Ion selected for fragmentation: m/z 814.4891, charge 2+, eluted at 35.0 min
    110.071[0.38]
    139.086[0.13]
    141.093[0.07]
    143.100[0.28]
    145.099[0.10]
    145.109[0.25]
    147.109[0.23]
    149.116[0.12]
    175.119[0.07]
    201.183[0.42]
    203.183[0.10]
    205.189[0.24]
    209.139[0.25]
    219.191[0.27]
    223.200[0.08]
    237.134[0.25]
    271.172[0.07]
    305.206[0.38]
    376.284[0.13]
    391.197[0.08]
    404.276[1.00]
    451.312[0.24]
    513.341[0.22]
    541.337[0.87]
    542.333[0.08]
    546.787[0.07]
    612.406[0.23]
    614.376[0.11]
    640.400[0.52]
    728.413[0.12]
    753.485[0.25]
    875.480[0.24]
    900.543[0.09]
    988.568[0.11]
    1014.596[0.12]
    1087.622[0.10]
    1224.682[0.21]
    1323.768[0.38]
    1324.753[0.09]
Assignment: (+304.21)-VHVIFNYK(+304.21)
Confidence in the match: near certain, 99%
Molecular formula: C64[13C]14H122N18[15N]2O17
Monoisotopic mass: 1626.9707 Da
Mass error: -4.3 ppm
Explained intensity: 59%
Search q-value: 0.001
Neutral mass: 1626.964 Da
Order not fixed by the main ion series: none
Assigned peaks:
- immonium H, 110.071
- intact tag, 305.206
- a(1), 376.284
- b(1), 404.276
- y(1), 451.312
- a(2), 513.341
- b(2), 541.337
- a(3), 612.406
- y(2), 614.376
- b(3), 640.400
- y(3), 728.413
- b(4), 753.485
- y(4), 875.480
- b(5), 900.543
- y(5), 988.568
- b(6), 1014.596
- y(6), 1087.622
- y(7), 1224.682

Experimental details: Protease: trypsin. Spectra from Q Exactive.